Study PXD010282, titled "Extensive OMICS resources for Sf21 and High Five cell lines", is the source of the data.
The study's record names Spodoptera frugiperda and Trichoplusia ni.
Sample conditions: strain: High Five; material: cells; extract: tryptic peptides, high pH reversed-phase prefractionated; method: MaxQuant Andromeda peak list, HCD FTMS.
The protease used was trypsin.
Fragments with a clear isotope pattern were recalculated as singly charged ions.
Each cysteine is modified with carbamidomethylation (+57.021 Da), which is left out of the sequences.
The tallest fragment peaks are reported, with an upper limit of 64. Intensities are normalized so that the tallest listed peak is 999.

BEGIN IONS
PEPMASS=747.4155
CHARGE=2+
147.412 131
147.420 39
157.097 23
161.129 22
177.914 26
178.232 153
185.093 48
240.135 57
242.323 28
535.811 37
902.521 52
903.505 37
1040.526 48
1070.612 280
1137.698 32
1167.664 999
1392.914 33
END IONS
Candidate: AAPSPPAPVLHSPPR [90%]
Molecular formula: C68H108N20O18; Mass error: +0.9 ppm; Explained intensity: 73%; Cleavages seen: 4 of 14; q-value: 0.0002; Residues the ladder does not order: A1-P3, P6-A7, P8-R15
Ions assigned: 157.097 = internal PS-CO, 185.093 = internal PS, 240.135 = b3+, 535.811 = y10++, 902.521 = y8+, 1070.612 = y10+, 1167.664 = y11+